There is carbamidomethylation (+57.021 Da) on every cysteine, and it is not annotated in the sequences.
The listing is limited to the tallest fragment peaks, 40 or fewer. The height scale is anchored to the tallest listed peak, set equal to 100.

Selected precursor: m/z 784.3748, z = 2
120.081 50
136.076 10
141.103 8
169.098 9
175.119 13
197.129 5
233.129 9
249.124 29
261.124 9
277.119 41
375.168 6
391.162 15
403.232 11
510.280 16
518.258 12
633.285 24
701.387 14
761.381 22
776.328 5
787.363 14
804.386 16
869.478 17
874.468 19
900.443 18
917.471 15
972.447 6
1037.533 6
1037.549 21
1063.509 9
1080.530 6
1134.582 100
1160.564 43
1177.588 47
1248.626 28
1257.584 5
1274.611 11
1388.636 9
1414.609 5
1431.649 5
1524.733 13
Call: FENPYLK[Carbamyl]DDVER (90%)
Elemental formula: C69H102N18O24 | Theoretical neutral mass: 1566.7314 Da | Backbone bonds with an ion: 9 of 11 | Measured neutral mass: 1566.735 Da | Order not fixed by the main ion series: F1-E2, V10-E11
Labelled peaks:
  120.081 imm(F)
  1177.588 y9
  1160.564 y9-17
  277.119 b2
  249.124 a2
  633.285 y5
  900.443 y7-17
  804.386 y6
  917.471 y7
  391.162 b3
  787.363 y6-17
  175.119 y1
  518.258 y4
  1274.611 y10-17
  403.232 y3
  136.076 imm(Y)
  261.124 int(PY)
  1063.509 y8-17
  233.129 int(PY-28)
  1080.530 y8
  375.168 int(NPY)

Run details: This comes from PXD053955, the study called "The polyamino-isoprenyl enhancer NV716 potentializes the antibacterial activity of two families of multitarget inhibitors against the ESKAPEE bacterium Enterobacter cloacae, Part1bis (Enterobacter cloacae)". Derived from Enterobacter cloacae. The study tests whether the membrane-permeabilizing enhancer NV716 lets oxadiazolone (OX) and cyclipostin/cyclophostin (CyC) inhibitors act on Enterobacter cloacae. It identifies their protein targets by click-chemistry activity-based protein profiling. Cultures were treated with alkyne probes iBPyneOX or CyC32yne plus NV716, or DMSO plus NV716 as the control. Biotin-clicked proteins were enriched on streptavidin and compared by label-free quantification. Conditions of this sample: strain: ATCC 23355; material: cell lysate; extract: streptavidin enrichment of click-labelled proteins. Peptides were generated by digestion with trypsin. Data were collected on Q Exactive Plus. Fragments with a clear isotope pattern were recalculated as singly charged ions.